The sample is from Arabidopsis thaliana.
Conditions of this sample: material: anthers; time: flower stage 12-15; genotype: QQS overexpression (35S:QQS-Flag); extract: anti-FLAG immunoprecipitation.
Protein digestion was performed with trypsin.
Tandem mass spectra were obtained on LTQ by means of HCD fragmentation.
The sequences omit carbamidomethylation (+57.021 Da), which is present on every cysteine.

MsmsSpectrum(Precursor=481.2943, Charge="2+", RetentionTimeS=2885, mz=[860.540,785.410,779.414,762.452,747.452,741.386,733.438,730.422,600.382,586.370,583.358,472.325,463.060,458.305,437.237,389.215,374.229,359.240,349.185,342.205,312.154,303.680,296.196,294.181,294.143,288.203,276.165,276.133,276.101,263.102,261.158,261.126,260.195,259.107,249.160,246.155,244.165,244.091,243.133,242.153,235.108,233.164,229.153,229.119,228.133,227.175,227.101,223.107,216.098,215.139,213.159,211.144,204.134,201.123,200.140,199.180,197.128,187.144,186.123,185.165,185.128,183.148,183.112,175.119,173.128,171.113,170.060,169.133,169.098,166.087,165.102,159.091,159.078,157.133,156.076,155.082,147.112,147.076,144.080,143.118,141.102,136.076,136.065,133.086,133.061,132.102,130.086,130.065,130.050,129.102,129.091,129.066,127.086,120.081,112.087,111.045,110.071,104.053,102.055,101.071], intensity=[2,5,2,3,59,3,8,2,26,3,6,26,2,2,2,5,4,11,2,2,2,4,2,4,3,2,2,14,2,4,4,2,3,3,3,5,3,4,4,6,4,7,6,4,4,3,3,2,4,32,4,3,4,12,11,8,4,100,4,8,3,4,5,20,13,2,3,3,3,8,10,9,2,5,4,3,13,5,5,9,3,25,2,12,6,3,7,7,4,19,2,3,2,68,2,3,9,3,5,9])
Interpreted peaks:
| m/z | ion |
|---|---|
| 175.119 | y1 +R |
| 246.155 | y2 +A |
| 359.240 | y3 +I |
| 472.325 | y4 +L |
| 600.382 | y5 +Q |
| 747.452 | y6 +F |
| 374.229 | y6²⁺ |
| 860.540 | y7 +L |
| 215.139 | b2 +TL |
| 583.358 | y5-NH3 |
| 730.422 | y6-NH3 |
| 197.128 | b2-H2O |
| 187.144 | a2 |
| 157.133 | internal IA-CO |
| 185.128 | internal IA |
| 199.180 | internal LI-CO |
| 227.175 | internal LI |
| 233.164 | internal LF-CO |
| 261.158 | internal LF |
| 276.133 | internal FQ |
| 389.215 | internal LFQ |
| 101.071 | imm(Q) |
| 112.087 | imm(R-NH3) |
| 120.081 | imm(F) |
Putative peptide: TLFQLIAR
Confidence in the match: 99%
Runners-up: none
Modifications: none | Formula: C45H76N12O11 | Calculated monoisotopic mass: 960.5757 Da | Cleavages seen: 7 of 7 | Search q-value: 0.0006 | Order not fixed by the main ion series: none